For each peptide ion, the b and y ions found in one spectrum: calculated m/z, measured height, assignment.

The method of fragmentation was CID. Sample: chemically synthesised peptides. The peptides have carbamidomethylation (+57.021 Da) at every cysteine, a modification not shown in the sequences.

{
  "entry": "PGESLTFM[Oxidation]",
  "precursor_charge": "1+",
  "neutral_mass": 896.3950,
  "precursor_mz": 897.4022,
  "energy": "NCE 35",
  "peak_mz": [284.124,313.122,371.156,414.169,484.240,527.253,585.288,614.285,732.356,743.328,800.349],
  "rel": [0.49,0.12,0.15,0.15,0.42,0.14,0.55,0.14,1.00,0.05,0.05],
  "annotation": ["b3","y2","b4","y3","b5","y4","b6","y5","b7","y6","y7"]
}

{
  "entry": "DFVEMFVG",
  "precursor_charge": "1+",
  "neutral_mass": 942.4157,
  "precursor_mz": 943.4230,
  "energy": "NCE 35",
  "peak_mz": [491.214,622.254,769.323,868.391],
  "rel": [0.01,0.06,0.42,1.00],
  "annotation": ["b4","b5","b6","b7"]
}

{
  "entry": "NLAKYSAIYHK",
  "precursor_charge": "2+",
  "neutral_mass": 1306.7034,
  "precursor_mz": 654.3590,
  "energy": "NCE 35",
  "peak_mz": [228.134,284.172,295.668,299.171,427.266,441.229,447.235,505.277,512.777,540.795,560.319,581.306,590.330,597.338,631.356,677.362,718.388,748.399,861.483,881.452,1009.547,1024.546,1080.584,1161.605],
  "rel": [0.25,0.12,0.04,0.29,0.17,0.08,0.21,0.21,0.04,0.71,0.21,0.58,1.00,0.62,0.42,0.08,0.33,0.08,0.25,0.88,0.38,0.29,0.33,0.25],
  "annotation": ["b2","y2","b5(2+)","b3","b4","y7(2+)","y3","y8(2+)","b9(2+)","y9(2+)","y4","b10(2+)","b5","y10(2+)","y5","b6","y6","b7","b8","y7","y8","b9","y9","b10"]
}

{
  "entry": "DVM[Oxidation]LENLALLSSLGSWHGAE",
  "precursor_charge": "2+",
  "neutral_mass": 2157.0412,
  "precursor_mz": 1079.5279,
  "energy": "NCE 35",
  "peak_mz": [362.138,413.178,475.222,572.275,599.257,604.265,628.817,664.336,686.289,718.308,720.878,743.311,777.899,831.392,842.420,856.395,898.963,902.429,941.972,943.427,970.483,972.480,1006.001,1015.513,1022.014,1030.459,1128.597,1143.543,1215.629,1256.627,1302.661,1327.664,1415.745,1440.748,1472.766,1554.791,1559.799,1683.834,1745.878,1796.918],
  "rel": [0.03,0.09,0.02,0.01,0.08,0.05,0.01,0.02,0.41,0.04,0.03,0.55,0.04,0.43,0.08,0.22,0.06,0.18,0.14,0.60,0.18,0.10,1.00,0.38,0.16,0.96,0.54,0.37,0.34,0.28,0.07,0.36,0.07,0.07,0.37,0.08,0.04,0.03,0.02,0.03],
  "annotation": ["b3","y4","b4","y11(2+)","y5","b5","y12(2+)","y13(2+)","y6","b6","y14(2+)","y7","y15(2+)","b7","y16(2+)","y8","y17(2+)","b8","b17(2+)","y9","b18(2+)","y18(2+)","b19(2+)","b9","y19(2+)","y10","b10","y11","b11","y12","b12","y13","b13","y14","b14","y15","b15","y16","b16","y17"]
}

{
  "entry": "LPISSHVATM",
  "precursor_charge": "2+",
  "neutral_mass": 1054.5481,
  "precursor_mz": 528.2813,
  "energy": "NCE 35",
  "peak_mz": [150.058,211.144,251.106,318.179,322.143,324.228,367.713,403.232,411.260,421.212,423.213,453.756,471.739,498.292,558.270,635.351,645.302,732.334,734.420,805.457,845.419,906.504,942.471],
  "rel": [0.02,0.13,0.33,0.01,0.05,0.07,0.06,0.22,0.05,0.03,0.09,0.30,1.00,0.02,0.03,0.11,0.06,0.27,0.22,0.49,0.26,0.17,0.08],
  "annotation": ["y1","b2","y2","b6(2+)","y3","b3","b7(2+)","b8(2+)","b4","y4","y8(2+)","b9(2+)","y9(2+)","b5","y5","b6","y6","y7","b7","b8","y8","b9","y9"]
}

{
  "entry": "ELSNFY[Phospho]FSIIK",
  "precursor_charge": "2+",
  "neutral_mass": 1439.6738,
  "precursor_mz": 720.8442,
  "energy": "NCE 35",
  "peak_mz": [243.134,260.197,330.166,373.281,425.709,444.209,460.313,499.243,556.265,591.277,599.781,607.381,656.323,834.307,850.411,981.375,997.479,1068.407,1111.522,1181.491,1198.554,1294.576],
  "rel": [0.04,0.19,0.02,0.06,0.13,0.02,0.20,0.04,0.32,0.29,0.79,0.46,0.05,0.02,1.00,0.02,0.50,0.01,0.17,0.05,0.28,0.06],
  "annotation": ["b2","y2","b3","y3","y6(2+)","b4","y4","y7(2+)","y8(2+)","b5","y9(2+)","y5","y10(2+)","b6","y6","b7","y7","b8","y8","b9","y9","b10"]
}

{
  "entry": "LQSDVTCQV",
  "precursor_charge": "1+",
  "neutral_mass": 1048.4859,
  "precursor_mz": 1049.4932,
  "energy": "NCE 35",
  "peak_mz": [406.175,444.209,507.223,543.277,606.292,644.325,721.319,804.356,808.351,932.414,936.409],
  "rel": [0.17,0.04,0.41,0.14,0.14,0.21,0.06,0.49,0.46,1.00,0.04],
  "annotation": ["y3","b4","y4","b5","y5","b6","y6","b7","y7","b8","y8"]
}

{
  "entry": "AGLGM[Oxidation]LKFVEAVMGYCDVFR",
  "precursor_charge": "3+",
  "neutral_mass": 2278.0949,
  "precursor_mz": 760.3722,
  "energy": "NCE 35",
  "peak_mz": [242.150,322.187,421.256,430.192,446.207,458.703,467.265,524.223,531.786,536.283,559.291,567.305,573.757,609.276,616.839,673.797,682.359,687.386,696.313,710.870,723.331,792.402,796.865,834.454,859.377,860.913,872.417,916.398,917.455,929.930,933.523,979.465,1019.483,1047.439,1052.999,1062.565,1076.025,1104.536,1133.602,1146.507,1217.544,1232.671,1363.711,1420.733],
  "rel": [0.02,0.15,0.04,0.03,0.05,0.02,0.02,0.24,0.03,0.13,0.04,0.27,0.04,0.03,0.53,0.09,0.78,0.06,0.32,0.48,0.06,0.15,0.02,0.02,0.39,0.17,0.16,1.00,0.46,0.07,0.04,0.47,0.11,0.41,0.29,0.03,0.02,0.02,0.05,0.04,0.02,0.12,0.01,0.02],
  "annotation": ["b3","y2","y3","y6(2+)","b5","y7(2+)","b9(2+)","y8(2+)","b10(2+)","y4","b6","b11(2+)","y9(2+)","y10(2+)","b12(2+)","y11(2+)","b13(2+)","b7","y5","b14(2+)","y12(2+)","b15(2+)","y13(2+)","b8","y6","y14(2+)","b16(2+)","y7","y15(2+)","b17(2+)","b9","b18(2+)","y17(2+)","y8","b19(2+)","b10","y18(2+)","y19(2+)","b11","y9","y10","b12","b13","b14"]
}

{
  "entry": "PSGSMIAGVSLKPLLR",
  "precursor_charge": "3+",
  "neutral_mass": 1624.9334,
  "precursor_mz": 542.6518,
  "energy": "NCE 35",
  "peak_mz": [175.119,185.092,201.147,242.114,329.146,370.263,413.779,460.186,463.313,491.824,498.340,527.343,573.270,583.885,626.435,644.307,649.405,669.876,692.921,701.329,721.432,726.418,739.519,764.948,800.397,826.551,887.429,925.619,982.641,1053.678],
  "rel": [0.02,0.04,0.01,0.02,0.02,0.01,0.04,0.03,0.02,0.07,0.22,0.14,0.02,0.08,0.08,0.03,0.11,0.03,0.10,0.03,0.85,0.02,0.04,1.00,0.02,0.08,0.02,0.01,0.03,0.02],
  "annotation": ["y1","b2","y3(2+)","b3","b4","y6(2+)","y7(2+)","b5","y8(2+)","y9(2+)","y4","y10(2+)","b6","y11(2+)","y5","b7","y12(2+)","b14(2+)","y13(2+)","b8","y14(2+)","b15(2+)","y6","y15(2+)","b9","y7","b10","y8","y9","y10"]
}